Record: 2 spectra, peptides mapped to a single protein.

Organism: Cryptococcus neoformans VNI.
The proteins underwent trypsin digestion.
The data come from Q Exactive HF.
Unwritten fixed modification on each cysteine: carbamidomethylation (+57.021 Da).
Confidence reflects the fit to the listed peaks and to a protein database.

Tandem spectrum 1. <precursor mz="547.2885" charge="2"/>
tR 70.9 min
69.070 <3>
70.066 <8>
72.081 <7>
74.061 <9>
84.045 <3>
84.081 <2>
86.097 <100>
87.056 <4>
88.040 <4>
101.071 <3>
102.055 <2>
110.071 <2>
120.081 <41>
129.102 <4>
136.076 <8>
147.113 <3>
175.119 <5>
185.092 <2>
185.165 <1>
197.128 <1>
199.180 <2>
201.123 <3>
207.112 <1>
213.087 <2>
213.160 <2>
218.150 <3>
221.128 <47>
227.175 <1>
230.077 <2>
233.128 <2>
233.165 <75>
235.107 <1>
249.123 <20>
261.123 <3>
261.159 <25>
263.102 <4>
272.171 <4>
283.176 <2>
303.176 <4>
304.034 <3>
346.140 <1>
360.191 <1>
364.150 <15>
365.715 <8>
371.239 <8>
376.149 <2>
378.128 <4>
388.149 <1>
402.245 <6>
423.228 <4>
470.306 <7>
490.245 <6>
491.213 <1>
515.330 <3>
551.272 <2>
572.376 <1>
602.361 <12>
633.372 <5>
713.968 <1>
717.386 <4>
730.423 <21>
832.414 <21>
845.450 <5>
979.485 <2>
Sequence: TFDPYVVPR
Confidence: high, 99%
Peak annotations: 70.07 = immonium P | 72.08 = immonium V | 74.06 = a1 | 88.04 = immonium D | 120.08 = immonium F | 136.08 = immonium Y | 175.12 = y1 | 221.13 = a2 | 249.12 = b2 | 272.17 = y2 | 346.14 = b3-H2O | 360.19 = internal-PYV | 364.15 = b3 | 365.72 = y6(2+) | 371.24 = y3 | 376.15 = internal-DPY | 423.23 = y7(2+) | 470.31 = y4 | 633.37 = y5 | 730.42 = y6 | 845.45 = y7

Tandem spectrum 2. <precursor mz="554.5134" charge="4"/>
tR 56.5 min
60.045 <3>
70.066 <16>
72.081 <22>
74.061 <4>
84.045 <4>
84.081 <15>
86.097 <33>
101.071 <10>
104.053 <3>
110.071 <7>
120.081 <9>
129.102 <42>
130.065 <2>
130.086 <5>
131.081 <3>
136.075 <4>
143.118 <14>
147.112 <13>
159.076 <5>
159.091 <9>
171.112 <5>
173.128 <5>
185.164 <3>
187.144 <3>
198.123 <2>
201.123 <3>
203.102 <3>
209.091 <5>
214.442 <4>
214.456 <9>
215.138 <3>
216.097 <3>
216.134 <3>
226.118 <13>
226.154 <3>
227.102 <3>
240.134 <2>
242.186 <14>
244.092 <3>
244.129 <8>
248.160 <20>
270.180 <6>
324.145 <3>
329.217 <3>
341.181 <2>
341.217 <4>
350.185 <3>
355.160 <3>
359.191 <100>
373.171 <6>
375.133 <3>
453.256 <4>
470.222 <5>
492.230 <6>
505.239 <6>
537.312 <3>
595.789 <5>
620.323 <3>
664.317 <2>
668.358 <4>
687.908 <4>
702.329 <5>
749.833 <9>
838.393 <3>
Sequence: DKETIDWHVMQDPKDETK
Confidence: high, 99%
Peak annotations: 70.07 = immonium P | 72.08 = immonium V | 74.06 = y1(2+) | 84.05 = immonium E-H2O | 84.08 = immonium K-NH3 | 86.10 = immonium L/I | 101.07 = immonium Q | 104.05 = immonium M | 110.07 = immonium H | 129.10 = y1-H2O | 130.09 = y1-NH3 | 147.11 = y1 | 159.09 = immonium W | 187.14 = internal-TI-CO | 215.14 = internal-TI | 216.10 = internal-QD-CO | 216.13 = a2 | 226.12 = b2-H2O | 226.15 = internal-PK | 227.10 = b2-NH3 | 244.09 = internal-QD | 244.13 = b2 | 248.16 = y2 | 324.15 = internal-WH | 341.18 = internal-DPK | 350.19 = y6-H2O(2+) | 355.16 = b3-H2O | 359.19 = y6(2+) | 373.17 = b3 | 375.13 = internal-MQD | 470.22 = internal-PKDE | 492.23 = y4 | 505.24 = y12(3+) | 595.79 = y10(2+) | 620.32 = y5 | 664.32 = y11(2+) | 702.33 = b6 | 749.83 = b12(2+)

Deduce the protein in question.
ABM domain-containing protein (CNAG_04237, J9VWK2).

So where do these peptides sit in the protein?
DKETIDWHVMQDPKDETK (33-50), TFDPYVVPR (74-82).

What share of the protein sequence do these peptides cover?
Of 95 residues, they cover 27 (28%).